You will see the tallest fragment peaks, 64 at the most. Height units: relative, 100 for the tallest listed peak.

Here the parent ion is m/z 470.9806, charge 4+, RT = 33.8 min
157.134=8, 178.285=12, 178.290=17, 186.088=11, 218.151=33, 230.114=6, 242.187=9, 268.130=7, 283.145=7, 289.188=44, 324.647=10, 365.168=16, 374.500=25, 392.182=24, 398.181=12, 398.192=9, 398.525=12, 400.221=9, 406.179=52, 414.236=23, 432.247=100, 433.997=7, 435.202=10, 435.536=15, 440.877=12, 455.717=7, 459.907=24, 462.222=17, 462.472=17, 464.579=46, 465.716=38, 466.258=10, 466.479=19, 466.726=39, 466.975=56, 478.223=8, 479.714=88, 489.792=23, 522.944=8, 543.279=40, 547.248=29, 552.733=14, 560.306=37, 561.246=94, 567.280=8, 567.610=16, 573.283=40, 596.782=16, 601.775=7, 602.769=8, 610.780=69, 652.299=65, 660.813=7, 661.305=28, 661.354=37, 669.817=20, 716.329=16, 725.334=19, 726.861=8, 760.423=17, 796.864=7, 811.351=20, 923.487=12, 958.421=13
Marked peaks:
218.151	y(2) +AK
289.188	y(3) +A
432.247	y(4) +E(me)
560.306	y(5) +Q
661.354	y(6) +T
760.423	y(7) +V
923.487	y(8) +Y
726.861	y(13)^2
573.283	y(16)^3 +GAH
811.351	b(8)
406.179	b(8)^2
958.421	b(9) +F
479.714	b(9)^2
561.246	b(10)^2 +Y
374.500	b(10)^3
610.780	b(11)^2 +V
661.305	b(12)^2 +T
725.334	b(13)^2 +Q
796.864	b(14)^2 +E(me)
414.236	y(4)-18
543.279	y(5)-17
601.775	b(11)-18^2
652.299	b(12)-18^2
716.329	b(13)-18^2
466.479	p-18^4
466.726	p-17^4
230.114	internal TQ
466.975	p-17^4 13C
Peptide candidates:
  YGAHGTSHFYVTQE(me)AAK: fairly high
Modified residues: methylation on E14 | Formula: C85H121N23O26 | Calculated monoisotopic mass: 1879.8853 Da | Mass error: +4.2 ppm | Matched intensity: 66% | Backbone bonds with an ion: 10 of 16 | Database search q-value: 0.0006 | Protein: Acetate kinase (ackA, P0A6A5) | Location: 179-195

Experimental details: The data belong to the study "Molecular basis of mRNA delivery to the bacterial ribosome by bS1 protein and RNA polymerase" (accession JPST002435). Source species: Escherichia coli. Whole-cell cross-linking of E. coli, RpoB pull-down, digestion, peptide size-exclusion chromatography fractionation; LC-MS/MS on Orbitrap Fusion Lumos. Experimental condition: fraction: peptide SEC fraction 10. Protease used: trypsin. Instrument = Orbitrap Fusion Lumos; fragmentation = HCD.